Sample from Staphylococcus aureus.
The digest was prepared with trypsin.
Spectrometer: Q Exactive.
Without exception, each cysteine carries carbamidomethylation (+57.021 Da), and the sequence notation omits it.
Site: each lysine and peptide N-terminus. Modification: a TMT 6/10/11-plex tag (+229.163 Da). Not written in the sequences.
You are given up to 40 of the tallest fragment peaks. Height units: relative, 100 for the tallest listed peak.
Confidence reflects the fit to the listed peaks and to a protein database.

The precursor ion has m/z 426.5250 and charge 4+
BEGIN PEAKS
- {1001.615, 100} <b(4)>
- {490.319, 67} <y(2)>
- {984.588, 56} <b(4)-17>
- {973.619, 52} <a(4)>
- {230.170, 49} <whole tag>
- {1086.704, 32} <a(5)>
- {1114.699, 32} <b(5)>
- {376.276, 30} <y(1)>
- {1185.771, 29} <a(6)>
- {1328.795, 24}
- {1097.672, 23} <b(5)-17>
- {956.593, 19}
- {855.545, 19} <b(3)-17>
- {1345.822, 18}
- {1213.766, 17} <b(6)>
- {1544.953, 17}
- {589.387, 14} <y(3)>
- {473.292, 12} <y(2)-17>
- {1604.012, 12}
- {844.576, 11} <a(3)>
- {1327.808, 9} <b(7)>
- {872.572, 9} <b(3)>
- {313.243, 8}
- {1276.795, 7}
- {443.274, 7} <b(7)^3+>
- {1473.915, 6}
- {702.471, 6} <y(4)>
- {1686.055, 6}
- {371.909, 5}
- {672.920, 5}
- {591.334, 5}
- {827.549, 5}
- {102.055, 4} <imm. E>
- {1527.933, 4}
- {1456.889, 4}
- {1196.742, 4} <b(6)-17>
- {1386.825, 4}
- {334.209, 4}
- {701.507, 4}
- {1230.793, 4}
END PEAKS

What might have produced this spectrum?
KREELVNK
Confidence: firm

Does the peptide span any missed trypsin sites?
2 in total, after K1 and R2.

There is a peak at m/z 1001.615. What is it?
m/z 1001.615: b(4), the first 4 residues (KREE), charge 1+.

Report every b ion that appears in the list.
b3, b4, b5, b6 and b7.

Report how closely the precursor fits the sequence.
The calculated value is m/z 426.5250, and the resulting error is -0.1 ppm.